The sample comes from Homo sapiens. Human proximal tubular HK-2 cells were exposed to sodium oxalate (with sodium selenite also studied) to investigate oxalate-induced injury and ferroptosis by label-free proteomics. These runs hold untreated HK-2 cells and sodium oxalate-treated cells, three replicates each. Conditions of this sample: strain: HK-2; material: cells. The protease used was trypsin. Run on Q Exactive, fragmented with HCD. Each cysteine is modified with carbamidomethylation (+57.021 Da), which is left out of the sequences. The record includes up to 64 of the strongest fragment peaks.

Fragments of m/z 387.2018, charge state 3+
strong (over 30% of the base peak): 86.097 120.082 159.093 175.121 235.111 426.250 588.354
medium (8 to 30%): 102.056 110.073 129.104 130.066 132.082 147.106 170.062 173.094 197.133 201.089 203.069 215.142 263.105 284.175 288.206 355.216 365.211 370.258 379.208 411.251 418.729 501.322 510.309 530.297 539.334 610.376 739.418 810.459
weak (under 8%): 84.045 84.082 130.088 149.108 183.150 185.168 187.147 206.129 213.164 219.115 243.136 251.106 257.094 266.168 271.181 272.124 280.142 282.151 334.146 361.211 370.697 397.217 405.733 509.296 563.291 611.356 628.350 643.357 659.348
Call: SN(deam)FAEALAAHK (secure)
Calculated monoisotopic mass: 1158.5669 Da
Precursor mass error: +14.3 ppm
Intensity explained: 37%
Bonds covered: 8 of 10
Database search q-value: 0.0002
From protein: Protein disulfide-isomerase (P4HB, P07237)
Stretches of unproven order: S1-N2, H10-K11
What each peak is: 84.045 [immonium E-H2O], 84.082 [immonium K-NH3], 86.097 [immonium L/I], 102.056 [immonium E], 110.073 [immonium H], 120.082 [immonium F], 129.104 [y1-H2O], 130.088 [y1-NH3], 203.069 [b2], 280.142 [internal AAH], 284.175 [y2], 334.146 [internal N(deam)FA], 355.216 [y3], 361.211 [y7-H2O²⁺], 397.217 [y8-NH3²⁺], 405.733 [y8²⁺], 426.250 [y4], 539.334 [y5], 610.376 [y6], 739.418 [y7], 810.459 [y8]